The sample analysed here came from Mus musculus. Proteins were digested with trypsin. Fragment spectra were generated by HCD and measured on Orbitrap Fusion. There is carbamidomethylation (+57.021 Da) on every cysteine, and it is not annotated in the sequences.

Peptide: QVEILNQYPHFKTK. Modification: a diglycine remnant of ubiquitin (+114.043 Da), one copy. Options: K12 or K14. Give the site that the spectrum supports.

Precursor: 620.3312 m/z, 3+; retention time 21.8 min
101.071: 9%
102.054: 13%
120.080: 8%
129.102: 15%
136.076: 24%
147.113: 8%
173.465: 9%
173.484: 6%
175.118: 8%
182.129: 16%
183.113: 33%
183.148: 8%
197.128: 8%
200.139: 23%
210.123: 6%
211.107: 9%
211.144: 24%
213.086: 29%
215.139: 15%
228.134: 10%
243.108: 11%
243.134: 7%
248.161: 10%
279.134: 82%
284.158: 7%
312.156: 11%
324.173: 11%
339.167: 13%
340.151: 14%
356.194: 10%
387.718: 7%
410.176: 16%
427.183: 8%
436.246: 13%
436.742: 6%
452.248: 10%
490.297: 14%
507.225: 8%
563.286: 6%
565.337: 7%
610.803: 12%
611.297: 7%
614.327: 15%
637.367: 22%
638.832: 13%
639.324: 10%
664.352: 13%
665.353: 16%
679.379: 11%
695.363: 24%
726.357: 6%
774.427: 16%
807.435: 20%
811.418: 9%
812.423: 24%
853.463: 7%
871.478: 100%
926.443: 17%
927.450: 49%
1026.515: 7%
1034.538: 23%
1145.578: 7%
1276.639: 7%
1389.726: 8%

A modification at K12 accounts for y1 at 147.113 and y2 at 248.161, whereas one at K14 does not. Site assignment: K12 (QVEILNQYPHFK(+114.04)TK).

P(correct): 99%
Annotation: 147.113 -> y1 +K | 248.161 -> y2 +T | 490.297 -> y3 +K(+114.04) | 637.367 -> y4 +F | 774.427 -> y5 +H | 387.718 -> y5²⁺ | 871.478 -> y6 +P | 436.246 -> y6²⁺ | 1034.538 -> y7 +Y | 1276.639 -> y9 +NQ | 638.832 -> y9²⁺ | 1389.726 -> y10 +L | 695.363 -> y10²⁺ | 228.134 -> b2 +QV | 129.102 -> y1-H2O | 853.463 -> y6-H2O | 1145.578 -> y8-NH3 | 210.123 -> b2-H2O | 211.107 -> b2-NH3 | 339.167 -> b3-H2O | 340.151 -> b3-NH3 | 452.248 -> b4-H2O | 565.337 -> b5-H2O | 679.379 -> b6-H2O | 807.435 -> b7-H2O | 101.071 -> a1 | 200.139 -> a2 | 614.327 -> parent-H2O³⁺ | 215.139 -> internal EI-CO | 243.108 -> internal NQ | 243.134 -> internal EI | 356.194 -> internal LNQ | 102.054 -> imm(E) | 120.080 -> imm(F) | 136.076 -> imm(Y)